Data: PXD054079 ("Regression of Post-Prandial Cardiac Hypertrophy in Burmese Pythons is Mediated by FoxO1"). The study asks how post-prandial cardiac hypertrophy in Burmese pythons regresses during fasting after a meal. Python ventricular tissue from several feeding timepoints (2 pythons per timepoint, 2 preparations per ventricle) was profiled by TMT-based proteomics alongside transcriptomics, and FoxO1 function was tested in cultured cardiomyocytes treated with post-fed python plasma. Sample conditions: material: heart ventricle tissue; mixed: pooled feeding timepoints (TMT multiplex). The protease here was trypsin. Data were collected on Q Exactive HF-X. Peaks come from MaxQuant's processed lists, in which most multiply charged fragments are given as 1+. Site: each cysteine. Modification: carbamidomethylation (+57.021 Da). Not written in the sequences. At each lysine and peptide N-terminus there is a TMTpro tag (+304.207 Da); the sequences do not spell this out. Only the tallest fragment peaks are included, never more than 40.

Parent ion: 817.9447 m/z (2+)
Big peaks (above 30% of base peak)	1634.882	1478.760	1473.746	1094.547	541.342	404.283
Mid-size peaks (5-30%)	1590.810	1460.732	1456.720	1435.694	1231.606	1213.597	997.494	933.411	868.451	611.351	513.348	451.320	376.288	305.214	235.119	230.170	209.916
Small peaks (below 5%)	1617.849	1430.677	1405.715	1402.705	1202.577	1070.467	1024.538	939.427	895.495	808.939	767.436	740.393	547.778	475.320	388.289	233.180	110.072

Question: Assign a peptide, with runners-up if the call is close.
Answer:
  VHPEQECK (confidence 99%)

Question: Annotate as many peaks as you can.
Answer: 1634.882 precursor, 1094.547 y6, 404.283 b1, 541.342 b2, 1231.606 y7, 1213.597 y7-H2O, 513.348 a2, 376.288 a1, 305.214 tag ion, 868.451 y4, 611.351 y2, 997.494 y5, 451.320 y1, 235.119 int(HP), 110.072 H immonium, 740.393 y3, 547.778 y6++, 1024.538 b6, 767.436 b4, 808.939 precursor-H2O++, 895.495 b5